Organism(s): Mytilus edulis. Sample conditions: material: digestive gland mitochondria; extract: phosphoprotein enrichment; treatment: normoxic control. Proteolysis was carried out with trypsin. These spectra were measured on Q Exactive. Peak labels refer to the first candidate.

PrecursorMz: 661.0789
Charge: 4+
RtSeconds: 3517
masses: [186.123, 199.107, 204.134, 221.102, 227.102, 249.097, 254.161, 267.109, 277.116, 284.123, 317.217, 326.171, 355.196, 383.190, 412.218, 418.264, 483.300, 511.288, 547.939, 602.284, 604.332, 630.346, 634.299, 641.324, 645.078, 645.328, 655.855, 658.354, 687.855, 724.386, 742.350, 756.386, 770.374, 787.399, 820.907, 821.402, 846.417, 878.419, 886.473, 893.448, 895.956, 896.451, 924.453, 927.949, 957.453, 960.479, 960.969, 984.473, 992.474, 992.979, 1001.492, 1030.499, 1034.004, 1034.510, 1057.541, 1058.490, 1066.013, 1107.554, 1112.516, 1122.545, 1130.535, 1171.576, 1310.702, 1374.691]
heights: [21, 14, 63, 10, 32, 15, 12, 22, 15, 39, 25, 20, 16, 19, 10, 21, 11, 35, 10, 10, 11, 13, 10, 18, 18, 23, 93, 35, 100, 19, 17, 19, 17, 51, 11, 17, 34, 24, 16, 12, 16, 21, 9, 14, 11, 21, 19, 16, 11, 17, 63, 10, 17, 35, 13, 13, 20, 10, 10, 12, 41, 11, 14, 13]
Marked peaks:
204.134 → y2
317.217 → y3
418.264 → y4
1374.691 → y12
687.855 → y12^2
756.386 → y13^2
820.907 → y14^2
878.419 → y15^2
927.949 → y16^2
992.474 → y17^2
1066.013 → y18^2
186.123 → b2
412.218 → b4
511.288 → b5
658.354 → b6
787.399 → b7
886.473 → b8
1001.492 → b9
1130.535 → b10
634.299 → b11^2
1112.516 → b19^2
630.346 → y6-CH4SO
1310.702 → y12-CH4SO
655.855 → y12-CH4SO^2
724.386 → y13-CH4SO^2
846.417 → y15-CH4SO^2
895.956 → y16-CH4SO^2
960.479 → y17-CH4SO^2
1034.004 → y18-CH4SO^2
641.324 → b6-NH3
770.374 → b7-NH3
984.473 → b9-NH3
645.078 → precursor-CH4SO^4
199.107 → internal-PE-CO
227.102 → internal-PE
249.097 → internal-EH-H2O
254.161 → internal-PR
267.109 → internal-EH
277.116 → internal-FE
284.123 → internal-GPE
326.171 → internal-PEV
383.190 → internal-GPEV
602.284 → internal-PEVFE
645.328 → precursor-CH4SO^4 M+1
821.402 → y14^2 M+1
896.451 → y16-CH4SO^2 M+1
992.979 → y17^2 M+1
1034.510 → y18-CH4SO^2 M+1
Peptide: KGPEVFEVDEHPRPQTTM[+15.9949]ETLGK
Estimated confidence: 0.99
Theoretical neutral mass: 2640.2854 Da
Error: +0.4 ppm
Share of listed intensity explained: 86%
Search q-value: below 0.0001
Measured neutral mass: 2640.286 Da
Residues whose order the peaks leave open: K1-G2, P3-E4, P12-E19, G22-K23